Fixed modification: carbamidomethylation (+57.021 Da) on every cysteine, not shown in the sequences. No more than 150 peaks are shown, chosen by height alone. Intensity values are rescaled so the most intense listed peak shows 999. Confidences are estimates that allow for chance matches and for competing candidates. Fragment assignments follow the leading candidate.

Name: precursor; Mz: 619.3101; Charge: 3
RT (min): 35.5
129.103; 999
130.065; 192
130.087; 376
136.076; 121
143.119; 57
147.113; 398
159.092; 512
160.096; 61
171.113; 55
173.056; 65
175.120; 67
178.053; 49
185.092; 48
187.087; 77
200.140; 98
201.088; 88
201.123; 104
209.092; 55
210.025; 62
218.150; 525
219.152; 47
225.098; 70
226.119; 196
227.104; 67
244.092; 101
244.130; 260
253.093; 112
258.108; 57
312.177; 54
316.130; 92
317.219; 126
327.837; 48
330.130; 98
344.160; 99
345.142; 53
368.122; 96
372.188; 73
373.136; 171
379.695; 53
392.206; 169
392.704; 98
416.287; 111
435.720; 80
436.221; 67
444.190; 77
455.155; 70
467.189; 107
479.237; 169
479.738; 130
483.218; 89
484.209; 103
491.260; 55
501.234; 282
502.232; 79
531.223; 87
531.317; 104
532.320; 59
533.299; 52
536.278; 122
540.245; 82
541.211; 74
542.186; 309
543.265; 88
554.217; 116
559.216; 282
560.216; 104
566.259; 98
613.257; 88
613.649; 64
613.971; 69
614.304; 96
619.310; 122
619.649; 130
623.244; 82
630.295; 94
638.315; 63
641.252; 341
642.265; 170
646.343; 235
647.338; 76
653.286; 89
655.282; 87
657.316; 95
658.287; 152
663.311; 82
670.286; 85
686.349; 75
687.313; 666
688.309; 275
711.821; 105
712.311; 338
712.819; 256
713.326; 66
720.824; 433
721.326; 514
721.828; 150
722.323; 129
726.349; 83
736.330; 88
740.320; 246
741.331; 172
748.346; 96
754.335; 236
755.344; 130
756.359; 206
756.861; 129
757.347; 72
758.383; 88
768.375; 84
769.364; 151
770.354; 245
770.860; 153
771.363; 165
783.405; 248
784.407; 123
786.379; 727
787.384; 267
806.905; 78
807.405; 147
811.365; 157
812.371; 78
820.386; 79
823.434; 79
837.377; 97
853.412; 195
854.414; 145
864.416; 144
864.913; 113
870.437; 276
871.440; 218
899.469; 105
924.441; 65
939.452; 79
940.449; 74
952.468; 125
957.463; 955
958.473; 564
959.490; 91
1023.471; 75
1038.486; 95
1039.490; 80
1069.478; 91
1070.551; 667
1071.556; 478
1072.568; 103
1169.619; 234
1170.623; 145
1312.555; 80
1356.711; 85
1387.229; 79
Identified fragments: 147.11: y1 | 218.15: y2 | 317.22: y3 | 416.29: y4 | 531.32: y5 | 646.34: y6 | 783.41: y7 | 392.21: y7++ | 870.44: y8 | 435.72: y8++ | 957.46: y9 | 479.24: y9++ | 1070.55: y10 | 1169.62: y11 | 806.91: y15++ | 864.42: y16++ | 244.13: b2 | 372.19: b4 | 501.23: b5 | 687.31: b6 | 344.16: b6++ | 786.38: b7 | 899.47: b8 | 663.31: b12++ | 720.82: b13++ | 770.35: b14++ | 129.10: y1-H2O | 130.09: y1-NH3 | 200.14: y2-H2O | 201.12: y2-NH3 | 853.41: y8-NH3 | 939.45: y9-H2O | 226.12: b2-H2O | 227.10: b2-NH3 | 483.22: b5-H2O | 484.21: b5-NH3 | 670.29: b6-NH3 | 768.38: b7-H2O | 769.36: b7-NH3 | 711.82: b13-H2O++ | 712.31: b13-NH3++ | 758.38: a7 | 619.31: prec+++ | 143.12: int VA-CO | 171.11: int VA | 173.06: int N(deam)G | 201.09: int AE | 225.10: int SH | 244.09: int N(deam)GA | 253.09: int HD | 258.11: int GAE | 316.13: int EW | 330.13: int DDV | 368.12: int HDD | 373.14: int N(deam)GAE | 444.19: int GAEW | 455.16: int SHDD | 467.19: int HDDV | 159.09: imm. W | 160.10: imm. W M+1 | 219.15: y2 M+1 | 392.70: y7++ M+1 | 436.22: y8++ M+1 | 479.74: y9++ M+1 | 502.23: b5 M+1 | 532.32: y5 M+1 | 619.65: prec+++ M+1 | 712.82: b13-NH3++ M+1 | 713.33: b13-NH3++ M+2 | 721.33: b13++ M+1 | 721.83: b13++ M+2 | 722.32: b13++ M+3 | 770.86: b14++ M+1 | 771.36: b14++ M+2 | 784.41: y7 M+1 | 787.38: b7 M+1 | 807.41: y15++ M+1 | 854.41: y8-NH3 M+1 | 864.91: y16++ M+1 | 871.44: y8 M+1 | 940.45: y9-H2O M+1 | 958.47: y9 M+1 | 1071.56: y10 M+1 | 1072.57: y10 M+2 | 1170.62: y11 M+1
Best hit: KN(deam)GAEWVISSHDDVVAK
Reliability: very strong, 99%
Runners-up: none close
Molecular formula: C81H126N22O28
Share of listed intensity explained: 71%
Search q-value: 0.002
Observed mass: 1854.908 Da

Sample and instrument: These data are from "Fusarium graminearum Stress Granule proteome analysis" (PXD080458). Origin (species): Fusarium graminearum. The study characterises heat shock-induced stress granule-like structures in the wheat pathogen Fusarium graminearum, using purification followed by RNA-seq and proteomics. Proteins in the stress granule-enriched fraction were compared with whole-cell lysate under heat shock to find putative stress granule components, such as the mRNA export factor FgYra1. Sample details: extract: stress granule-enriched fraction. Enzyme used for proteolysis: trypsin. Mass spectrometer: Q Exactive.